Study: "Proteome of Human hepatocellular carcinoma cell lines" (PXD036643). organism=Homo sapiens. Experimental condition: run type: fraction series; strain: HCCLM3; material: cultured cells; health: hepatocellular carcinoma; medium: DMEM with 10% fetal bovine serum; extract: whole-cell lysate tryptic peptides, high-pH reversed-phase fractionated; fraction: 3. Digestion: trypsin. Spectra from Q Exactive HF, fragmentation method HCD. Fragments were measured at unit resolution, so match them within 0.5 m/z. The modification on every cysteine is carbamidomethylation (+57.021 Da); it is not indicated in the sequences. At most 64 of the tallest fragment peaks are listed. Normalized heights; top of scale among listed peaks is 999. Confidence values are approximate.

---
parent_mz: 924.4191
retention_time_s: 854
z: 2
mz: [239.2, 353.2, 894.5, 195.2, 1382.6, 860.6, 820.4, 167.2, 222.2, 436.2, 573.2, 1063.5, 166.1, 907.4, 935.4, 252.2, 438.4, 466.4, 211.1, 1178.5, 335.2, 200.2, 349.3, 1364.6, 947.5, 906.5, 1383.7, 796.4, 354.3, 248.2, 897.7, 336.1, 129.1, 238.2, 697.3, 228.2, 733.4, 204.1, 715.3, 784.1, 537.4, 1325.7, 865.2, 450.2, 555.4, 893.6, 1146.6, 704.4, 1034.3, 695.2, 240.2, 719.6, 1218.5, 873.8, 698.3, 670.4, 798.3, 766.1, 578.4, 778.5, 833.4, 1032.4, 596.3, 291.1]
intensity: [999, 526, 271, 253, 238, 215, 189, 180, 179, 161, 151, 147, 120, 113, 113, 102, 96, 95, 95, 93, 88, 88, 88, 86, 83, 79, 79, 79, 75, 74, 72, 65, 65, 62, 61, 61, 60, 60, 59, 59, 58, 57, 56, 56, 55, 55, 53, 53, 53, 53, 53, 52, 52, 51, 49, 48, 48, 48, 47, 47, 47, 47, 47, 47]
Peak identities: 248.2 is y2; 349.3 is y3; 436.2 is y4; 573.2 is y5; 733.4 is y6; 820.4 is y7; 935.4 is y8; 1063.5 is y9; 1178.5 is y10; 1325.7 is y11; 1382.6 is y12; 239.2 is b2; 353.2 is b3; 466.4 is b4; 670.4 is b6; 129.1 is y1-H2O; 715.3 is y6-H2O; 1364.6 is y12-H2O; 335.2 is b3-H2O; 211.1 is a2; 438.4 is a4; 354.3 is b3 13C; 1383.7 is y12 13C
Peptide call: THNIGFDKDSCHSTTK
Estimated confidence: 99%
PTMs: only the fixed ones | Molecular formula: C76H118N24O28S | Error: -1.7 ppm | Organism: Homo sapiens